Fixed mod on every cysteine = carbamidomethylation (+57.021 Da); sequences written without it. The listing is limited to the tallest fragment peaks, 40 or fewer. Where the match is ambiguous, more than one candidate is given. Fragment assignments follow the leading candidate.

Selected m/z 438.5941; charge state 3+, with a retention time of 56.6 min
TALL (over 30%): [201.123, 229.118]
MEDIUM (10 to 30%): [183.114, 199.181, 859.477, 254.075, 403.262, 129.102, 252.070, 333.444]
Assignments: 403.262 (y4), 859.477 (y8), 229.118 (b2), 129.102 (y1-H2O), 201.123 (a2)
Potential peptides:
#1 LDLLDDLIAKGK: 90%
Formula: C59H104N14O19
Protein match: M28-family zinc peptidase (CCNA_03205, A0A0H3CE84)
Protein positions: 421-432

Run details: This sample is of Caulobacter vibrioides origin. Experimental condition: strain: NA1000 derivative; material: cells; extract: anti-FLAG co-immunoprecipitation after formaldehyde crosslinking. The peptides result from digestion with trypsin. Acquisition details: instrument Q Exactive Plus, fragmentation HCD.